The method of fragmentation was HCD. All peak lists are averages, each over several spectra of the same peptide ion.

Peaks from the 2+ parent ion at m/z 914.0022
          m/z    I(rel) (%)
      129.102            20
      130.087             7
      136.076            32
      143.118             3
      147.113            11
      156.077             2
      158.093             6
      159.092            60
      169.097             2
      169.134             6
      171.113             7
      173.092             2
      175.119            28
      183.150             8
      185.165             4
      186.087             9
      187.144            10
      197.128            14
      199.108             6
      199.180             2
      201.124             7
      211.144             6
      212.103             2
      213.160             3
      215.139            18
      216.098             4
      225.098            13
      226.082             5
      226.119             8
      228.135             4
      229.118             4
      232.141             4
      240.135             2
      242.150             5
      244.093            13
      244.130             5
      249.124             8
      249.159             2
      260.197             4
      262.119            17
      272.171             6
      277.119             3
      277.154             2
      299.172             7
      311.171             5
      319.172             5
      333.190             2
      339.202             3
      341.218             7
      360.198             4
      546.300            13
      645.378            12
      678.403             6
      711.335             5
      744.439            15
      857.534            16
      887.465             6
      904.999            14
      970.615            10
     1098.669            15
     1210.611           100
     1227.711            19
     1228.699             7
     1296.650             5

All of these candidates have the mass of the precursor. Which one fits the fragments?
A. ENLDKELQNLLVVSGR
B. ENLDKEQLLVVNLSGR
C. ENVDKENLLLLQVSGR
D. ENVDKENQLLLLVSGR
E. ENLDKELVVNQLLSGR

Selected: B, ENLDKEQLLVVNLSGR.

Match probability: 99%
Fragment ions: 158.093 (y1-NH3+) | 175.119 (y1+) | 216.098 (a2+) | 226.082 (b2-H2O+) | 232.141 (y2+) | 244.093 (b2+) | 319.172 (y3+) | 546.300 (y5+) | 645.378 (y6+) | 678.403 (y12++) | 711.335 (b6-H2O+) | 744.439 (y7+) | 857.534 (y8+) | 904.999 (precursor-H2O++) | 970.615 (y9+) | 1098.669 (y10+) | 1227.711 (y11+) | 1228.699 (y11+ isotope)